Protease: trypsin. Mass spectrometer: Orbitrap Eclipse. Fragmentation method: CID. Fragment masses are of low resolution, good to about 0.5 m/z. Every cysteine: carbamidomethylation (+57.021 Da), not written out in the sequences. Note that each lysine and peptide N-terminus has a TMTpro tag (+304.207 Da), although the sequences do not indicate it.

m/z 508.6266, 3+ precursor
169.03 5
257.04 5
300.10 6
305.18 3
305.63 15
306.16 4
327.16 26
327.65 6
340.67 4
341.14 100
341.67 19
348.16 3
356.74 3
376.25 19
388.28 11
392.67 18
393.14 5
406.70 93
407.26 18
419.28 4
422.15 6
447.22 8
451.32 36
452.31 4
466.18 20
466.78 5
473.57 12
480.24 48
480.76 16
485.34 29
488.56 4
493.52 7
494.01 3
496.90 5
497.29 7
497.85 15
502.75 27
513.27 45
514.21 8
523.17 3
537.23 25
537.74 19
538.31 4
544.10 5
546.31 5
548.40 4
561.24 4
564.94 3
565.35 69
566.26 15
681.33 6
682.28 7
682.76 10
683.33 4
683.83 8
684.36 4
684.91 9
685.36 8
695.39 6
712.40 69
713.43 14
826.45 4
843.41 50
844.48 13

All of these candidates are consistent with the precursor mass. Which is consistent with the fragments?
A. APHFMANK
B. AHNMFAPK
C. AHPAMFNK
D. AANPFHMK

AHPAMFNK, candidate C. The matched b and y ions number 7 for A, 7 for B, 15 for C and 5 for D.

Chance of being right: 99%
Fragment matches:
- b_4^2, 341.14
- b_5^2, 406.70
- y_2, 565.35
- y_3, 712.40
- y_4, 843.41
- b_6^2, 480.24
- b_2, 513.27
- y_1, 451.32
- a_2, 485.34
- precursor-H2O^3, 502.75
- b_7^2, 537.23
- b_1, 376.25
- b_3^2, 305.63
- y_2 13C, 566.26
- y_3 13C, 713.43
- y_4 13C, 844.48
- b_2 13C, 514.21
- y_3-NH3, 695.39
- b_4, 681.33
- y_4^2, 422.15
- y_4-NH3, 826.45
- y_1 13C, 452.31
- y_3^2, 356.74